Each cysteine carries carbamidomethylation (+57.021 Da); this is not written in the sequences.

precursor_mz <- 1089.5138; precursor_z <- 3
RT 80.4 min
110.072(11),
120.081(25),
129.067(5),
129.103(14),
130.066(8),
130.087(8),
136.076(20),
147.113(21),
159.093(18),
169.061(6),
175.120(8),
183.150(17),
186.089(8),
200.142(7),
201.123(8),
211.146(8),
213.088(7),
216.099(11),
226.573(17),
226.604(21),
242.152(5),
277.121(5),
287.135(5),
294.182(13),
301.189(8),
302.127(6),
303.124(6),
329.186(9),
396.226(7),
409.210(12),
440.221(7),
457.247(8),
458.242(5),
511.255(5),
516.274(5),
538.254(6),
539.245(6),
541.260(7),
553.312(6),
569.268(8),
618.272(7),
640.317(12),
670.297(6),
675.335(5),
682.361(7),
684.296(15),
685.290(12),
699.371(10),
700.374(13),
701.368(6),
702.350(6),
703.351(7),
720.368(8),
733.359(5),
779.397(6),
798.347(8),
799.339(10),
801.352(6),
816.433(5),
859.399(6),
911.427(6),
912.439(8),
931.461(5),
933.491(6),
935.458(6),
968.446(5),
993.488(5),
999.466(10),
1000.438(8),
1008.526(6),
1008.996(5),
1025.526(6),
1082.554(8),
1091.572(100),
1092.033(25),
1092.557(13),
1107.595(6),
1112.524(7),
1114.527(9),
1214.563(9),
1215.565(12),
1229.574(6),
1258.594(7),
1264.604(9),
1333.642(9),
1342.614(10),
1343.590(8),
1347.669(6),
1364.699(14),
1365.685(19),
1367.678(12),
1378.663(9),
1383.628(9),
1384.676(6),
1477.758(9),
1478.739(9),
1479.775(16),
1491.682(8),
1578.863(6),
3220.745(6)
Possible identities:
#1 AGLSQIEPDINEDPIGQFETNSIEMEDFK (90%)
Theoretical neutral mass: 3265.4973 Da; Termini: one end was not made by the enzyme; Residues whose order the peaks leave open: A1-G2, I6-E7, P8-F18, E19-S22, E24-M25
Explained peaks: y1 at 147.113, y2 at 294.182, y3 at 409.210, y4 at 538.254, y6 at 798.347, y7 at 911.427, y11 at 1342.614, b2 at 129.067, b3 at 242.152, b4 at 329.186, b5 at 457.247, b7 at 699.371, y1-18 at 129.103, y1-17 at 130.087, b5-17 at 440.221, b6-17 at 553.312, b8-17 at 779.397, a4 at 301.189, imm F at 120.081

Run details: The sample was prepared from Arabidopsis thaliana. Conditions of this sample: strain: Col-0; genotype: wild type; treatment: 15N metabolic labelling. Enzyme: trypsin. Instrument: Orbitrap Exploris 240, HCD.